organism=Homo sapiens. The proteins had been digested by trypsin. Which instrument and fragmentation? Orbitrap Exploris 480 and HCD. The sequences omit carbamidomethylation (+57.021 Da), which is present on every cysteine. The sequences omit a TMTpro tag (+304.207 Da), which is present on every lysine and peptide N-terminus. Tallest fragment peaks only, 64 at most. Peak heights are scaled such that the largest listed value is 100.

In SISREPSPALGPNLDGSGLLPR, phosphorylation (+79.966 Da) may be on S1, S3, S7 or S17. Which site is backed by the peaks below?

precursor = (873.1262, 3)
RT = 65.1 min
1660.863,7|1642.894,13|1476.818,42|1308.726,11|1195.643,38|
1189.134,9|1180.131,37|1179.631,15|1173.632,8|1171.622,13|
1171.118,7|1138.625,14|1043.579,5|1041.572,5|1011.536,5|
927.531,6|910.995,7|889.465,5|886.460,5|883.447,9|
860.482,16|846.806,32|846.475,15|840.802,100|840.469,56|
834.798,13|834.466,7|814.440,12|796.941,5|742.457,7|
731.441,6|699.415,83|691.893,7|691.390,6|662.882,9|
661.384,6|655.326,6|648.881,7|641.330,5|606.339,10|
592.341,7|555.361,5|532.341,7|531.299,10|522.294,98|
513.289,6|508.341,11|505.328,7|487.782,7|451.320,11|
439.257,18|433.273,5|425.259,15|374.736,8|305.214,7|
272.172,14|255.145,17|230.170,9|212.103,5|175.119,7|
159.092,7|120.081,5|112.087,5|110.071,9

Judged by b4(2+) at 374.736, b5(2+) at 439.257 and b6(2+) at 487.782, the fit is to S7 and not to S3. There is a fit between b4(2+) at 374.736, b5(2+) at 439.257 and b2 at 505.328 and S7, and none between b4(2+) at 374.736, b5(2+) at 439.257 and b2 at 505.328 and S1. The ion evidence from y7 at 699.415, y12 at 1195.643 and y15 at 1476.818 matches a modified S7 and not a modification on S17. Modified at S7: SISREPS[Phospho]PALGPNLDGSGLLPR.

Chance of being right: 99%
Interpreted peaks: 175.119 -> y1; 272.172 -> y2; 555.361 -> y5; 699.415 -> y7; 814.440 -> y8; 927.531 -> y9; 1041.572 -> y10; 1138.625 -> y11; 1195.643 -> y12; 1308.726 -> y13; 1476.818 -> y15; 505.328 -> b2; 374.736 -> b4(2+); 439.257 -> b5(2+); 487.782 -> b6(2+); 655.326 -> b9(2+); 255.145 -> y2-NH3; 1642.894 -> y17-H3PO4; 731.441 -> b4-NH3; 860.482 -> b5-NH3; 1043.579 -> b7-H3PO4; 522.294 -> b7-H3PO4(2+); 606.339 -> b9-H3PO4(2+); 662.882 -> b10-H3PO4(2+); 691.390 -> b11-H3PO4(2+); 796.941 -> b13-H3PO4(2+); 910.995 -> b15-H3PO4(2+); 1011.536 -> b18-H3PO4(2+); 840.469 -> precursor-H3PO4(3+); 212.103 -> internal-PN; 112.087 -> Imm-R-NH3; 305.214 -> intact tag; 691.893 -> b11-H3PO4(2+) iso1; 840.802 -> precursor-H3PO4(3+) iso1